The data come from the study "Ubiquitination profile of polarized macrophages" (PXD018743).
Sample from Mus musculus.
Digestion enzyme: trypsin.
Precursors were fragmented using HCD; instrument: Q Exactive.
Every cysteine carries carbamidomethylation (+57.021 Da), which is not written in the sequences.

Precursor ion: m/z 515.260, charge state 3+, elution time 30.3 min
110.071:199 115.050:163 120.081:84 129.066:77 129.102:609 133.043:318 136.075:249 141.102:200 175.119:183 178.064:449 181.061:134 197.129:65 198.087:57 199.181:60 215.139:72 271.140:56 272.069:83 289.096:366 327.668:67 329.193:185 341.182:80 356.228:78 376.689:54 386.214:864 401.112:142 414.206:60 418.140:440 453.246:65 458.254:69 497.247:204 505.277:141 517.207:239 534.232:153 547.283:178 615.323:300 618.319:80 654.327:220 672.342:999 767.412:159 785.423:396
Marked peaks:
a1 133.04
y1 175.12
b2-17 272.07
b2 289.10
y7-18^2 327.67
y3 329.19
int K(gg)L 356.23
y4 386.21
b3-17 401.11
b3 418.14
y5-17 497.25
y9-18^2 505.28
b4 517.21
y6 615.32
y7-18 654.33
y7 672.34
y8-18 767.41
y8 785.42
Leading candidate: CQEVK(gg)LGTQGPGR [firm]
Chemical formula: C62H106N22O22S
Explained intensity: 63%
Protein match: Ras GTPase-activating protein 4 (Rasa4, Q6PFQ7)
Position in protein: 276-288
Organism: Mus musculus
Observed mass: 1542.758 Da